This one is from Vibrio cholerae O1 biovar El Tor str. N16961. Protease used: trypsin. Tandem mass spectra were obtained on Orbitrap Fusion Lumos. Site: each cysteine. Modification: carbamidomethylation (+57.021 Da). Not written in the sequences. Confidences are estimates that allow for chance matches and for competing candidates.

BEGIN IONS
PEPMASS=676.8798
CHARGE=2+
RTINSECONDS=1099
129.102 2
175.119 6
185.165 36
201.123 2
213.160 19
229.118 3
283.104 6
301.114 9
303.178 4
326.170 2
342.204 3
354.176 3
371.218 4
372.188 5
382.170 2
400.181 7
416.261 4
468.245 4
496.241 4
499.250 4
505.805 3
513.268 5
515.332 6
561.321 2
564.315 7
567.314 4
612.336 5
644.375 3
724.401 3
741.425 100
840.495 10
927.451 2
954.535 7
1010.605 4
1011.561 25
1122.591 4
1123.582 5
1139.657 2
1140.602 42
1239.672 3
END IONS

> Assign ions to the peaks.
175.119 → y1 +R
303.178 → y2 +Q
416.261 → y3 +I
515.332 → y4 +V
644.375 → y5 +E
741.425 → y6 +P
371.218 → y6(2+)
840.495 → y7 +V
954.535 → y8 +N
1011.561 → y9 +G
1140.602 → y10 +E
1239.672 → y11 +V
213.160 → b2 +IV
342.204 → b3 +E
513.268 → b5 +GN
612.336 → b6 +V
724.401 → y6-NH3
1122.591 → y10-H2O
1123.582 → y10-NH3
496.241 → b5-NH3
185.165 → a2
201.123 → VE-CO internal
229.118 → VE internal
283.104 → EGN-H2O internal
301.114 → EGN internal
326.170 → VPE internal
400.181 → VEGN internal
567.314 → PEVIQ internal

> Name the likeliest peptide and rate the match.
IVEGNVPEVIQR
Certainty: almost certain

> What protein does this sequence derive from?
ATP-dependent Clp protease, ATP-binding subunit ClpA (VC_1144, Q9KSW2), residues 234 to 245.